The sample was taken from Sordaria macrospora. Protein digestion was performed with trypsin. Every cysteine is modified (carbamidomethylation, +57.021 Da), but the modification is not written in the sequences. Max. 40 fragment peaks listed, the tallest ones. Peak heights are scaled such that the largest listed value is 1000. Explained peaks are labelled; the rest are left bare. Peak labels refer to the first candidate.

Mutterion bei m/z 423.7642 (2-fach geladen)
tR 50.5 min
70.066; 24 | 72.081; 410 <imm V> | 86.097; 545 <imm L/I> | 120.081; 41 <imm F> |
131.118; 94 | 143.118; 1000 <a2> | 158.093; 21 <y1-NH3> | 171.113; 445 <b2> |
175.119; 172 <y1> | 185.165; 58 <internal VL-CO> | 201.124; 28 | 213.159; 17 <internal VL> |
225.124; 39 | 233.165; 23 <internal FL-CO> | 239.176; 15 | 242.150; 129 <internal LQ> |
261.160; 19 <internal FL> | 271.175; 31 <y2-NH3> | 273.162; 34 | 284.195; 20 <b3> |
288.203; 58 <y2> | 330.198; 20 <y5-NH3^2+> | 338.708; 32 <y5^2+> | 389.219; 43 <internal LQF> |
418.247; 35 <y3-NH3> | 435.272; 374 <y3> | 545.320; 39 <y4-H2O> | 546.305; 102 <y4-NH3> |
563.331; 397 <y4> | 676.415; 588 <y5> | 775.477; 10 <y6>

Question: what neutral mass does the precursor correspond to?
From (m/z − 1.00728) × 2 we get 845.514 Da.

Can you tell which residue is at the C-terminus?
Arginine (R)

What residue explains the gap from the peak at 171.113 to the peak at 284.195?
It works out to 113.082, which fits leucine or isoleucine (L/I) (residue mass 113.084).

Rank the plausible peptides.
AVLQFLR 0.99

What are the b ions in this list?
b2 and b3.